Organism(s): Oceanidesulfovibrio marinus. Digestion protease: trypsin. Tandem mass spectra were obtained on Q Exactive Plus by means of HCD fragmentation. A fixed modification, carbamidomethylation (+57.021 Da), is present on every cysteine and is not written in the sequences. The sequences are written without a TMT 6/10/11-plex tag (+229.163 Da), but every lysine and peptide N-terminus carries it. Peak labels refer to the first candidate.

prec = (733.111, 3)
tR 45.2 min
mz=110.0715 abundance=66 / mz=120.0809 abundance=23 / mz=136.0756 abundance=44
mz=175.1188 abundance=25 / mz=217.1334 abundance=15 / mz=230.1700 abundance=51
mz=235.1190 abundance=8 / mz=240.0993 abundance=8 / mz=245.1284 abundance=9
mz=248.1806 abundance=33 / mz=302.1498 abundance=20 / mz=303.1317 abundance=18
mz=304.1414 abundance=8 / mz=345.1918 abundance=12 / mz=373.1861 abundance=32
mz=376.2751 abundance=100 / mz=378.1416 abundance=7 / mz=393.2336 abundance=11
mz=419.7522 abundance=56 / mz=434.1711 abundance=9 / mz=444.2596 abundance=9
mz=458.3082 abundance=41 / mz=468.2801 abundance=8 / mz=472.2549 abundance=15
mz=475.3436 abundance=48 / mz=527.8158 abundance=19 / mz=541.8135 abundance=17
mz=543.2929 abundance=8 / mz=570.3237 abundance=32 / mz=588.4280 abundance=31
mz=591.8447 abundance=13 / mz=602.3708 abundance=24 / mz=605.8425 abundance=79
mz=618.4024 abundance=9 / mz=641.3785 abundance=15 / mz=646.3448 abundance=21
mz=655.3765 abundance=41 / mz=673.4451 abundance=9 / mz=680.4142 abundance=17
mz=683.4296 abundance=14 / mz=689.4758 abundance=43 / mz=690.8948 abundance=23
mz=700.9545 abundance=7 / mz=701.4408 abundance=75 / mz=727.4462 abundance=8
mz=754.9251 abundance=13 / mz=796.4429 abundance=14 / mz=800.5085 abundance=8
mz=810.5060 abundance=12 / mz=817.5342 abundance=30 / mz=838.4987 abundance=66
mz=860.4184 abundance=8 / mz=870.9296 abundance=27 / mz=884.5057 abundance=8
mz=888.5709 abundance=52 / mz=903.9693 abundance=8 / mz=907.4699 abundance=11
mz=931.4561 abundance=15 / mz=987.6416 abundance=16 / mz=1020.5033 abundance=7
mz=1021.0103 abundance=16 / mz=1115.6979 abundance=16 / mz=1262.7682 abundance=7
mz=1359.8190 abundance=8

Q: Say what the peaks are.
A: [(376.2751, "y1"), (475.3436, "y2"), (588.4280, "y3"), (689.4758, "y4"), (817.5342, "y5"), (888.5709, "y6"), (987.6416, "y7"), (1115.6979, "y9"), (1262.7682, "y10"), (1359.8190, "y11"), (680.4142, "y11(2+)"), (602.3708, "b4"), (701.4408, "b5"), (838.4987, "b6"), (419.7522, "b6(2+)"), (468.2801, "b7(2+)"), (541.8135, "b8(2+)"), (570.3237, "b9(2+)"), (605.8425, "b10(2+)"), (655.3765, "b11(2+)"), (690.8948, "b12(2+)"), (754.9251, "b13(2+)"), (800.5085, "y5-NH3"), (683.4296, "b5-H2O"), (796.4429, "b14-H2O(2+)"), (673.4451, "a5"), (810.5060, "a6"), (217.1334, "PF-CO internal"), (235.1190, "HP internal"), (245.1284, "PF internal"), (302.1498, "PFG internal"), (373.1861, "PFGA internal"), (472.2549, "PFGAV internal"), (543.2929, "PFGAVA internal"), (110.0715, "immonium H"), (120.0809, "immonium F"), (230.1700, "whole tag")]

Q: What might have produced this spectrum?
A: GITTVHPFGAVAQTLVK (prob. 0.99)

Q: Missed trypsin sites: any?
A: There are none.

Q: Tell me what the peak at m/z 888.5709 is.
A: At m/z 888.5709 the ion is y6, which denotes the last 6 residues (AQTLVK), charge 1+.

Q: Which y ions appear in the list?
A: y1, y2, y3, y4, y5, y6, y7, y9, y10 and y11.